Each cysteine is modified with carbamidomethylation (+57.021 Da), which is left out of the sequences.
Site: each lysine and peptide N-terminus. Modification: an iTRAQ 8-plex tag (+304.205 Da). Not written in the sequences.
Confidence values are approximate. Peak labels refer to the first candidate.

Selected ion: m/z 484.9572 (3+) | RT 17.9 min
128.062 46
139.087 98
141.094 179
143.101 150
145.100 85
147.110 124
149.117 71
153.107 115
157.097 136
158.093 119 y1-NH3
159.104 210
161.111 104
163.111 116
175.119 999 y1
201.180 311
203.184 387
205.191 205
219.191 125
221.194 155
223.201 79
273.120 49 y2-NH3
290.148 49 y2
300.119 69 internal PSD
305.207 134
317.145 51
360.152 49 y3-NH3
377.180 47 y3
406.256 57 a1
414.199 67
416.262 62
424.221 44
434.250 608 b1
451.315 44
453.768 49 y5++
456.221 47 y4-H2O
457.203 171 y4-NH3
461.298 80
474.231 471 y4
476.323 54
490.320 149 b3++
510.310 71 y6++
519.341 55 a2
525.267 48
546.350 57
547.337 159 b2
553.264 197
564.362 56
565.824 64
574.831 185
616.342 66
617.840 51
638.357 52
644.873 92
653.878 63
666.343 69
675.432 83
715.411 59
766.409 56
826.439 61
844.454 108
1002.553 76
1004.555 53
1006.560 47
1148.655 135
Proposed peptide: EIKPSDR
Posterior probability: 99%
PTMs: only the fixed ones | Elemental formula: C49[13C]14H109N17[15N]2O19 | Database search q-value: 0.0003 | Precursor neutral mass: 1451.850 Da

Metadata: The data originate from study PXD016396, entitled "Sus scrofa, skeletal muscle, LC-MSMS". Species: Sus scrofa domesticus. The sample: run type: fraction series; strain: Duroc x Landrace x Large White crossbred; material: longissimus dorsi skeletal muscle; multiplexed diets: control (1.31% lysine), lysine deficiency (0.83% lysine), lysine rescue, pooled reference; fraction: 8. Enzyme used for proteolysis: trypsin. The instrument in this experiment was Orbitrap Fusion; ions were fragmented by HCD.